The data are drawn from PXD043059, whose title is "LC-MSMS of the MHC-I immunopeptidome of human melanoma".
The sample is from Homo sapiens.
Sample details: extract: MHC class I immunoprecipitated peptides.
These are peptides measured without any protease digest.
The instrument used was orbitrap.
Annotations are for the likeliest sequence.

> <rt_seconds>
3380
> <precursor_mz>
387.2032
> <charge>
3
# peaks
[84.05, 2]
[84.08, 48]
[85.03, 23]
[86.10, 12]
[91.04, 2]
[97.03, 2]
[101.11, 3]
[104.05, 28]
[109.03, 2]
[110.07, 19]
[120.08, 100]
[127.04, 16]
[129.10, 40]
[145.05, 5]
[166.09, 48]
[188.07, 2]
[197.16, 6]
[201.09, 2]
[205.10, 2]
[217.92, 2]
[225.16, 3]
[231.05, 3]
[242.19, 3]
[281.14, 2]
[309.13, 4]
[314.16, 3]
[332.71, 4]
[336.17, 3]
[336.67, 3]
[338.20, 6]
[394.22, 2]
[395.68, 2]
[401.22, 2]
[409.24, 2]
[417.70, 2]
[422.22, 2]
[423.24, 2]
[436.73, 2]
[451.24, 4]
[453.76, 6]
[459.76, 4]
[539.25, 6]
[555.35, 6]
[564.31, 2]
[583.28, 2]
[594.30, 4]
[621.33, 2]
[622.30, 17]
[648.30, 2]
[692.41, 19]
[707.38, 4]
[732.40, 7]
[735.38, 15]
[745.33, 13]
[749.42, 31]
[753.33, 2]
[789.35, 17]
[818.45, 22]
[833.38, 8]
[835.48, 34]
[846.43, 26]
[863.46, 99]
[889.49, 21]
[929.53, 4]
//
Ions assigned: imm. E-H2O = 84.05, imm. K-NH3 = 84.08, imm. L/I = 86.10, a1 = 101.11, imm. M = 104.05, imm. H = 110.07, imm. F = 120.08, y1 = 166.09, internal-AE = 201.09, b2-NH3 = 225.16, b2 = 242.19, internal-HGN = 309.13, b6-NH3++ = 338.20, internal-LHGN = 422.22, b8-H2O++ = 423.24, b5 = 555.35, b6 = 692.41, b7-NH3 = 732.40, b7 = 749.42, a8 = 835.48, b8 = 863.46
Leading candidate: KLAELHGNMF
Certainty: almost certain
Lower-ranked matches: n/a
Formula: C52H82N14O14S | Monoisotopic mass: 1158.5856 Da | Backbone bonds with an ion: 6 of 9 | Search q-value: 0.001 | Protein: NAD-dependent protein deacylase sirtuin-6 (SIRT6, Q8N6T7) | Protein's organism: Homo sapiens | Measured neutral mass: 1158.588 Da